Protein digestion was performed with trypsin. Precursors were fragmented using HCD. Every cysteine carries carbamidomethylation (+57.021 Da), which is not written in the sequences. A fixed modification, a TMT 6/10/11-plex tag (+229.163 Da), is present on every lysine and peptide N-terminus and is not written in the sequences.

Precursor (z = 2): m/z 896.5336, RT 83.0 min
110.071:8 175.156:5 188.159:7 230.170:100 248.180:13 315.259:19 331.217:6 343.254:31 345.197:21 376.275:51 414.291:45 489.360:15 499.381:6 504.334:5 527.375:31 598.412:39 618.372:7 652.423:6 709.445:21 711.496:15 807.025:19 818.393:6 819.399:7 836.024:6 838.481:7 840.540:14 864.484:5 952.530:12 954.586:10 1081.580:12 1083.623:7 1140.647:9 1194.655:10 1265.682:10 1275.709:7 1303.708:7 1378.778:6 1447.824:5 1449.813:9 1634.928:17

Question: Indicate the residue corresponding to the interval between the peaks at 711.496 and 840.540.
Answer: Observed 129.044, residue mass 129.043, matched to glutamate (E).

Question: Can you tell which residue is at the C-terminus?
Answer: K (lysine).

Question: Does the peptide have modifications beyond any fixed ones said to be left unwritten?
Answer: No, nothing to report.

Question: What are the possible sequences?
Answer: LALALENEGYIK
Posterior probability: 99%

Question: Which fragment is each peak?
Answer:
m/z 230.170: intact tag
m/z 376.275: y1
m/z 414.291: b2
m/z 598.412: b4
m/z 527.375: b3
m/z 343.254: b1
m/z 709.445: y4
m/z 315.259: a1
m/z 489.360: y2
m/z 711.496: b5
m/z 840.540: b6
m/z 952.530: y6
m/z 1081.580: y7
m/z 1194.655: y8
m/z 954.586: b7
m/z 1265.682: y9
m/z 1449.813: y11
m/z 1140.647: b9
m/z 1083.623: b8
m/z 838.481: y5
m/z 1303.708: b10
m/z 1275.709: a10
m/z 499.381: a3
m/z 1378.778: y10
m/z 652.423: y3

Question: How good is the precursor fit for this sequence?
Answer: Compared with the calculated m/z (896.5347), the error amounts to -1.2 ppm.

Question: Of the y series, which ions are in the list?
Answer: y1, y2, y3, y4, y5, y6, y7, y8, y9, y10 and y11.

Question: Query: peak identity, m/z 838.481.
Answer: Ion: y5. m/z: 838.481. Corresponds to the last 5 residues (EGYIK), charge 1+.